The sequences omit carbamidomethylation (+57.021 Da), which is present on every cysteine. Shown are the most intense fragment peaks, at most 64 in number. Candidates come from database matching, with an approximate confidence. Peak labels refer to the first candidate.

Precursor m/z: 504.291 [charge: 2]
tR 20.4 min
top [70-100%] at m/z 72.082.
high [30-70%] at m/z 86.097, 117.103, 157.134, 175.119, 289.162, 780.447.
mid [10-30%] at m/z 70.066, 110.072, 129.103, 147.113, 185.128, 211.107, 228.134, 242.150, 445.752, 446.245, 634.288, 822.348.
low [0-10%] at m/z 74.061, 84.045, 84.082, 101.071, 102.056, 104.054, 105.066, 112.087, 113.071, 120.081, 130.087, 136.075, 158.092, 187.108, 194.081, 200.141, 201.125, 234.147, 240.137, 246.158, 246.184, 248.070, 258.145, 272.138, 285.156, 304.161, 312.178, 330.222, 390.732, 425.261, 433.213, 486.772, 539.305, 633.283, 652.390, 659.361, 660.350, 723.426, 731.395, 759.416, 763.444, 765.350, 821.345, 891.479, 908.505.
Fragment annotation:
m/z 175.119: y1
m/z 312.178: y2
m/z 425.261: y3
m/z 539.305: y4
m/z 652.390: y5
m/z 723.426: y6
m/z 780.447: y7
m/z 908.505: y8
m/z 228.134: b2
m/z 285.156: b3
m/z 158.092: y1-NH3
m/z 891.479: y8-NH3
m/z 446.245: y8-NH3^2
m/z 211.107: b2-NH3
m/z 200.141: a2
m/z 157.134: int(AL-CO)
m/z 185.128: int(AL)
m/z 242.150: int(GAL)
m/z 72.082: imm V
m/z 84.045: imm Q-NH3
m/z 86.097: imm L/I
m/z 101.071: imm Q
m/z 110.072: imm H
m/z 112.087: imm R-NH3
Peptide call: VQGALNLHR (99%)
Mods: none; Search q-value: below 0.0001; From protein: Polyketide synthase (MXAN_4297, Q1D4F1); Protein's organism: Myxococcus xanthus; Observed mass: 1006.567 Da

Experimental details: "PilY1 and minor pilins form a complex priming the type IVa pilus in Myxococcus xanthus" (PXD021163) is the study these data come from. The sample comes from Myxococcus xanthus DK 1622. Sample details: strain: DK1622 derivative. For digestion, trypsin was used. Instrument for these spectra: Q Exactive.